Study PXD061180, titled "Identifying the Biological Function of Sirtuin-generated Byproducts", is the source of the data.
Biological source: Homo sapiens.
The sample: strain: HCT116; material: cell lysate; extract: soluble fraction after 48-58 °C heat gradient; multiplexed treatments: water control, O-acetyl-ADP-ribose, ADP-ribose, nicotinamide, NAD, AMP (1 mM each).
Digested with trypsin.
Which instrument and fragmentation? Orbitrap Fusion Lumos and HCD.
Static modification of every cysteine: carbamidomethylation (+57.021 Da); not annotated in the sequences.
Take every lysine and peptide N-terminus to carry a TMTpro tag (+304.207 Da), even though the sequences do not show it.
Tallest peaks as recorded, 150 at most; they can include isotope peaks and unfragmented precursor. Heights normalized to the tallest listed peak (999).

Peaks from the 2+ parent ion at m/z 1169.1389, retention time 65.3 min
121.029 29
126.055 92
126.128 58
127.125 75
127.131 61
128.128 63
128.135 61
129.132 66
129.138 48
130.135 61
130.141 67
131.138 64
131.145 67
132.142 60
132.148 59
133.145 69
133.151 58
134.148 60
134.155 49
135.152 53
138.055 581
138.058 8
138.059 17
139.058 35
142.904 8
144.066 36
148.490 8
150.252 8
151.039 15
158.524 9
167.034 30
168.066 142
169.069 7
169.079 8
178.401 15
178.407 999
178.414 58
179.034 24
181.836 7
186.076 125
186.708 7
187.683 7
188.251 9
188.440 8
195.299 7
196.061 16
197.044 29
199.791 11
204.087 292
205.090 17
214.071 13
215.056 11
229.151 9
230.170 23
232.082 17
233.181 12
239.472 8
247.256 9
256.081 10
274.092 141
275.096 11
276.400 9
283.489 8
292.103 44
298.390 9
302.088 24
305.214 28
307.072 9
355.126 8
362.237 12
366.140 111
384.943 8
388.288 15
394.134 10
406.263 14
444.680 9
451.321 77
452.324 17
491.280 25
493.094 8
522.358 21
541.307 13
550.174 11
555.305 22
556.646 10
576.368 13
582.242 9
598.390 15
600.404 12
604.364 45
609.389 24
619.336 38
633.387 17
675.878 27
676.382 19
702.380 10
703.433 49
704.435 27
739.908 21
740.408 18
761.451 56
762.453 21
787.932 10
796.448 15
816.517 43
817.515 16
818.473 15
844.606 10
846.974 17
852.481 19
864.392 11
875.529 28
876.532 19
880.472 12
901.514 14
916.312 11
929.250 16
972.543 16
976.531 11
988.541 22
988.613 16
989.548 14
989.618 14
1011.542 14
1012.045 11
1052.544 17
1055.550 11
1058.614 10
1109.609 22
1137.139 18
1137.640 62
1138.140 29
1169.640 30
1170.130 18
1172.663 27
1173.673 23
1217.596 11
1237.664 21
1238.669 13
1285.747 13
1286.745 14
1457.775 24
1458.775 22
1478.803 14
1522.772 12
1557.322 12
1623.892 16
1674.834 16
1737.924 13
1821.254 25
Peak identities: [(451.321, "y1 +K"), (598.390, "y2 +F"), (761.451, "y3 +Y"), (818.473, "y4 +G"), (1052.544, "y6 +SM[Oxidation]"), (362.237, "b1 +G"), (491.280, "b2 +E"), (604.364, "b3 +I"), (703.433, "b4 +V"), (816.517, "b5 +I"), (1058.614, "b8 +GGQ"), (1172.663, "b9 +N"), (1285.747, "b10 +I"), (901.514, "y5-CH4SO"), (988.541, "y6-CH4SO"), (1457.775, "y11-CH4SO"), (576.368, "a3"), (1137.139, "p-CH4SO++"), (305.214, "whole tag"), (126.128, "reporter ion"), (127.125, "reporter ion"), (127.131, "reporter ion"), (128.128, "reporter ion"), (128.135, "reporter ion"), (129.132, "reporter ion"), (129.138, "reporter ion"), (130.135, "reporter ion"), (130.141, "reporter ion"), (131.138, "reporter ion"), (131.145, "reporter ion"), (132.142, "reporter ion"), (132.148, "reporter ion"), (133.145, "reporter ion"), (133.151, "reporter ion"), (134.148, "reporter ion"), (134.155, "reporter ion"), (135.152, "reporter ion"), (452.324, "y1 isotope"), (704.435, "b4 isotope"), (762.453, "y3 isotope"), (817.515, "b5 isotope"), (989.548, "y6-CH4SO isotope"), (1173.673, "b9 isotope"), (1286.745, "b10 isotope"), (1458.775, "y11-CH4SO isotope")]
Best candidate: GEIVIGGQNISM[Oxidation]GYFK (strong, 90%)
PTMs: oxidation on M12
Monoisotopic mass: 2336.2695 Da
Backbone bonds with an ion: 12 of 15
Source protein: Long-chain-fatty-acid--CoA ligase 4 (ACSL4, O60488)
Residues: 517-532
Protein's organism: Homo sapiens
Observed mass: 2336.263 Da
Residues the ladder does not order: G6-Q8, S11-M12